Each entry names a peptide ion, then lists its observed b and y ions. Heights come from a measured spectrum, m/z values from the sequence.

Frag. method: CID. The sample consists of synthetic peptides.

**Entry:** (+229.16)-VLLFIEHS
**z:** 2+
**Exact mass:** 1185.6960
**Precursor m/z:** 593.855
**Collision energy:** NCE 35
m/e  height  label
243.109  19  y2
329.239  4  b1
372.151  7  y3
373.198  1  y6++
442.323  5  b2
485.235  12  y4
541.334  61  b7++
555.407  14  b3
632.304  3  y5
702.475  33  b4
745.388  1  y6
815.559  36  b5
858.472  3  y7
944.602  100  b6

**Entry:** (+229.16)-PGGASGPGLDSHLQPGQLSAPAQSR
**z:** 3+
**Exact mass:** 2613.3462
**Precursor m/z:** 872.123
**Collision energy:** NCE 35
m/e  height  label
384.244  1  b2
556.296  6  y11++
558.299  12  y5
599.335  1  b5
620.326  5  y12++
629.337  4  y6
631.820  15  b12++
656.357  1  b6
676.868  2  y13++
688.362  34  b13++
716.369  16  y7
745.397  2  y14++
752.391  100  b14++
753.409  11  b7
788.913  20  y15++
800.918  5  b15++
810.431  7  b8
829.453  14  y8
846.427  2  y16++
893.458  7  b17++
923.515  3  b9
950.000  11  b18++
957.511  3  y9
980.006  1  y19++
993.516  4  b19++
1014.533  8  y10
1029.034  10  b20++
1038.542  25  b10
1052.032  2  y21++
1111.585  86  y11
1113.079  40  b22++
1116.062  1  y23++
1125.574  3  b11
1144.573  1  y24++
1177.109  2  b23++
1220.625  2  b24++
1239.644  13  y12
1262.633  3  b12
1352.728  5  y13
1375.717  4  b13
1503.775  3  b14

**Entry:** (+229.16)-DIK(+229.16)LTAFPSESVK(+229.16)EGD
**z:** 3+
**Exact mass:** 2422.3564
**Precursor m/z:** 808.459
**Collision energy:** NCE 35
m/e  height  label
345.197  8  b1
408.273  7  b3++
458.281  3  b2
464.815  12  b4++
515.339  42  b5++
550.858  55  b6++
588.801  10  y9++
624.392  100  b7++
662.335  6  y10++
672.918  12  b8++
677.367  29  y4
697.854  3  y11++
716.434  12  b9++
748.378  4  y12++
776.435  18  y5
780.956  20  b10++
815.539  8  b3
824.472  7  b11++
863.467  19  y6
874.006  4  b12++
928.623  5  b4
983.549  5  y14++
992.510  8  y7
1029.671  4  b5
1040.091  11  y15++
1052.635  4  b13++
1079.542  14  y8
1100.708  11  b6
1117.156  2  b14++
1176.595  65  y9
1247.776  17  b7
1323.663  10  y10
1394.700  5  y11
1495.748  3  y12
1608.832  1  y13

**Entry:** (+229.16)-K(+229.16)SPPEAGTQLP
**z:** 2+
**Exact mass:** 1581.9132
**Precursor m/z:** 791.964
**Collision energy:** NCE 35
m/e  height  label
499.308  3  b5++
534.826  2  b6++
563.337  1  b7++
587.428  2  b1
613.861  4  b8++
674.460  3  b2
677.890  65  b9++
734.432  100  b10++
909.468  2  y9
997.608  2  b5
1068.645  1  b6
1226.714  1  b8
1354.773  1  b9

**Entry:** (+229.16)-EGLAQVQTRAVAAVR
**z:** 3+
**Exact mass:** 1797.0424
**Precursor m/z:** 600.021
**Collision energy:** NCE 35
m/e  height  label
175.119  5  y1
274.187  3  y2
345.224  5  y3
359.213  7  b1
416.234  11  b2
486.291  4  y9++
515.330  10  y5
529.318  22  b3
535.825  9  y10++
586.367  17  y6
606.849  2  b9++
635.373  7  y12++
642.367  8  b10++
691.915  31  y13++
720.426  30  y14++
727.420  42  b12++
728.414  31  b5
742.468  2  y7
762.938  100  b13++
812.473  43  b14++
827.482  14  b6
955.541  8  b7
1283.727  1  b10

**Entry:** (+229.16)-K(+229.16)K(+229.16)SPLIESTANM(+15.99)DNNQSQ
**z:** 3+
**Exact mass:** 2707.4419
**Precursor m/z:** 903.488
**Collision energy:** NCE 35
m/e  height  label
362.167  4  y3
472.847  6  b2++
476.210  4  y4
516.363  11  b3++
587.428  4  b1
590.253  6  y5
621.431  31  b5++
677.973  39  b6++
705.280  4  y6
742.494  59  b7++
786.010  39  b8++
836.534  54  b9++
852.315  6  y7
872.053  74  b10++
929.074  74  b11++
966.358  7  y8
1002.592  44  b12++
1031.718  2  b3
1037.395  6  y9
1060.105  100  b13++
1061.518  22  y17++
1117.127  65  b14++
1138.443  4  y10
1174.148  67  b15++
1225.475  7  y11
1238.178  80  b16++
1241.855  7  b5
1281.694  33  b17++
1354.518  4  y12

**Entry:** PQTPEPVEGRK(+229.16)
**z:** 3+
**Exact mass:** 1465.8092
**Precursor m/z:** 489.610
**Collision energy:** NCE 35
m/e  height  label
226.119  18  b2
295.203  10  y3++
327.166  14  b3
359.724  1  y4++
376.276  7  y1
409.258  40  y5++
424.219  1  b4
457.785  25  y6++
522.306  4  y7++
532.377  2  y2
546.278  4  b10++
553.262  2  b5
570.832  100  y8++
589.398  3  y3
621.356  66  y9++
650.314  2  b6
685.385  7  y10++

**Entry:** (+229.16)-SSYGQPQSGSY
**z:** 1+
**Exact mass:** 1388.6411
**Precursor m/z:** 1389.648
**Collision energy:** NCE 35
m/e  height  label
404.234  2  b2
567.298  10  b3
624.319  12  b4
638.278  14  y6
752.378  100  b5
849.430  2  b6
977.489  25  b7
986.421  2  y9
1064.521  18  b8
1073.453  3  y10
1121.542  13  b9
1208.574  26  b10

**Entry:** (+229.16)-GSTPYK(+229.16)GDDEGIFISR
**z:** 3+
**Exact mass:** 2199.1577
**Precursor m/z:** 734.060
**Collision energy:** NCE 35
m/e  height  label
262.151  1  y2
287.192  4  b1
346.708  2  y6++
374.224  6  b2
375.235  1  y3
475.271  15  b3
522.303  6  y4
546.826  21  b6++
575.337  4  b7++
632.851  70  b8++
635.388  1  y5
690.364  100  b9++
692.409  33  y6
754.885  30  b10++
783.396  27  b11++
821.452  73  y7
839.938  26  b12++
863.454  37  y13++
913.472  52  b13++
913.978  11  y14++
936.479  53  y8
957.494  7  y15++
970.014  22  b14++
1013.530  35  b15++
1051.505  2  y9
1092.645  1  b6
1108.527  16  y10

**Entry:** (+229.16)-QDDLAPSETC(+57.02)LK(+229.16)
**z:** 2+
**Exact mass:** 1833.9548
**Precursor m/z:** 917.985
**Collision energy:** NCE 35
m/e  height  label
358.229  6  b1
376.276  11  y1
473.256  26  b2
489.360  5  y2
588.283  89  b3
649.390  8  y3
701.367  36  b4
750.438  18  y4
772.404  66  b5
869.457  2  b6
879.481  4  y5
956.489  2  b7
966.513  5  y6
1063.566  100  y7
1085.531  9  b8
1134.603  27  y8
1186.579  3  b9
1247.687  54  y9
1346.610  3  b10
1362.714  20  y10
1459.694  6  b11
1477.741  9  y11

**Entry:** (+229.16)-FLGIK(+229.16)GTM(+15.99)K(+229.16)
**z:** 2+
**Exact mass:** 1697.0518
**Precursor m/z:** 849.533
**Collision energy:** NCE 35
m/e  height  label
376.276  58  y1
377.239  62  b1
490.323  62  b2
509.347  18  b5++
519.823  14  y5++
523.311  7  y2
547.344  66  b3
576.365  1  y6++
588.381  7  b7++
604.875  29  y7++
624.359  15  y3
660.428  44  b4
661.418  94  y8++
661.899  17  b8++
681.380  65  y4
1017.686  100  b5
1038.638  61  y5
1074.708  26  b6
1151.722  12  y6
1175.755  34  b7
1208.744  79  y7
1321.828  63  y8
1322.791  52  b8

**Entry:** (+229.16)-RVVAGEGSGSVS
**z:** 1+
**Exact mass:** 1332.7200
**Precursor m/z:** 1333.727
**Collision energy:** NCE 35
m/e  height  label
386.271  3  b1
485.340  2  b2
584.408  6  b3
655.445  7  b4
712.467  16  b5
841.509  100  b6
898.531  6  b7
985.563  5  b8
1042.584  7  b9
1129.616  23  b10
1228.685  65  b11

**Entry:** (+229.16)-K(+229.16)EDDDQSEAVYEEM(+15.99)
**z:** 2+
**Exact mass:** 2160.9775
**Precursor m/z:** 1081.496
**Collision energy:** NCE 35
m/e  height  label
424.138  1  y3
587.202  15  y4
638.825  2  b7++
686.270  3  y5
703.346  22  b8++
716.471  8  b2
738.865  52  b9++
757.307  3  y6
831.498  38  b3
869.930  46  b11++
886.350  2  y7
934.452  73  b12++
946.525  31  b4
973.382  3  y8
998.973  100  b13++
1061.552  38  b5
1101.440  4  y9
1189.610  6  b6
1216.467  2  y10
1276.642  5  b7
1331.494  2  y11
1405.685  11  b8
1476.722  13  b9
1575.564  31  y13
1738.854  7  b11
1867.896  3  b12